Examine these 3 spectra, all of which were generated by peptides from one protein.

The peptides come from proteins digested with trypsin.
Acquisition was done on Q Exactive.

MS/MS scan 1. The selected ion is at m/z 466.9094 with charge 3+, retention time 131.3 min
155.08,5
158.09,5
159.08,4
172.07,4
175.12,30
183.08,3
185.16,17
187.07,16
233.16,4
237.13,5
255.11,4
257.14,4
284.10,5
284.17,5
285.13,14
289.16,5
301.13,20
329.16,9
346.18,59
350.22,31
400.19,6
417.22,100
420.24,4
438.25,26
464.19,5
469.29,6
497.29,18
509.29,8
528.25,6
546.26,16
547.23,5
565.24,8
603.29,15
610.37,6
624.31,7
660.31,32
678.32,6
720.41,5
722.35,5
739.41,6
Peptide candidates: {"LVHFLEGGEAGNR": "almost certain, 99%"}
Fragment annotation: 175.12 y1+ | 289.16 y2+ | 346.18 y3+ | 417.22 y4+ | 546.26 y5+ | 603.29 y6+ | 660.31 y7+ | 350.22 b3+ | 497.29 b4+ | 610.37 b5+ | 739.41 b6+ | 158.09 y1-NH3+ | 329.16 y3-NH3+ | 400.19 y4-NH3+ | 528.25 y5-H2O+ | 185.16 a2+ | 469.29 a4+ | 159.08 int(EG-CO) | 172.07 int(GN) | 187.07 int(EG) | 237.13 int(VH) | 257.14 int(HF-CO) | 285.13 int(HF)

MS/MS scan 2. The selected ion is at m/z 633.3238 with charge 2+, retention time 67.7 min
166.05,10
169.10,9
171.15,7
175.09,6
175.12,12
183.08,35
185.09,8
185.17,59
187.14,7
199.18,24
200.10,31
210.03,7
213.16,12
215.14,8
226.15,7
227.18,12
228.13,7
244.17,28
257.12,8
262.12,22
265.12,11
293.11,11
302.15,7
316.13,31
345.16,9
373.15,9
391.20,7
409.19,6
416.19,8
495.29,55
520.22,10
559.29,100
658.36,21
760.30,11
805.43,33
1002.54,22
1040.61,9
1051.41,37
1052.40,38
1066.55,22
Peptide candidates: {"AQGGFFVPAM(+15.99)PK": "almost certain, 99%"}
Fragment annotation: 244.17 y2+ | 391.20 y3+ | 559.29 y5+ | 658.36 y6+ | 805.43 y7+ | 1066.55 y10+ | 200.10 b2+ | 257.12 b3+ | 226.15 y2-H2O+ | 495.29 y5-CH4SO+ | 1002.54 y10-CH4SO+ | 183.08 b2-NH3+ | 262.12 int(GGF) | 316.13 int(PAM(+15.99)) | 409.19 int(GGFF)

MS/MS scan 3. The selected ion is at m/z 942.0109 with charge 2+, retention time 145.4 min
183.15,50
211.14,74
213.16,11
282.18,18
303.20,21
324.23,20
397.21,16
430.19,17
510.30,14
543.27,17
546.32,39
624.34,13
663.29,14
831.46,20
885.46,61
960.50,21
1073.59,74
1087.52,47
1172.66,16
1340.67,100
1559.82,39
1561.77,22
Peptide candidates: {"IPIADNSVIEEGVGSVGVK": "almost certain, 99%"}
Fragment annotation: 303.20 y3+ | 546.32 y6+ | 831.46 y9+ | 960.50 y10+ | 1073.59 y11+ | 1172.66 y12+ | 1559.82 y16+ | 885.46 y18++ | 211.14 b2+ | 324.23 b3+ | 510.30 b5+ | 624.34 b6+ | 183.15 a2+ | 213.16 int(VI) | 282.18 int(PIA) | 397.21 int(PIAD)

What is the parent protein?
RL7, ribosomal protein 7 (RL7, B8BV47, Thalassiosira pseudonana).

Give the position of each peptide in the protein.
AQGGFFVPAMPK (68-79), IPIADNSVIEEGVGSVGVK (158-176), LVHFLEGGEAGNR (217-229).

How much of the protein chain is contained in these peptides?
44 of 241 residues (18%).